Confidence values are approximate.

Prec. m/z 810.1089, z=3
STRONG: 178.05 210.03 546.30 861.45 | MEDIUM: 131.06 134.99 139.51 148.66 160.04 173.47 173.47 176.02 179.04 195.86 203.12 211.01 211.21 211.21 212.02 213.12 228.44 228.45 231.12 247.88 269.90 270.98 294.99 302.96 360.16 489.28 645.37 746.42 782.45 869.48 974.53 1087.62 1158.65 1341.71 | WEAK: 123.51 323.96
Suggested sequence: MVEISPDGKTLVAILDTVGSINR
Match confidence: 0.90
Next best: n/a
Molecular formula: C105H182N28O35S
Mass error: +0.2 ppm
Cleavages seen: 10 of 22
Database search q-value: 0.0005
Observed mass: 2427.305 Da
Residues the ladder does not order: M1-V2, I4-V12, S20-R23
Explained peaks: [(546.30, "y5"), (861.45, "y8"), (974.53, "y9"), (746.42, "y7"), (360.16, "b3"), (203.12, "a2"), (645.37, "y6"), (231.12, "b2"), (1341.71, "b13"), (489.28, "y4"), (1087.62, "y10"), (1158.65, "y11")]

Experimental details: Organism(s): Candidatus Kuenenia stuttgartensis. Sample conditions: run type: fraction series; strain: CSTR1; material: cell extract; extract: size exclusion fraction F17 (0.5 mL); fraction: F17. Digestion was done with trypsin. Spectra were acquired by HCD fragmentation; the instrument was Orbitrap Fusion.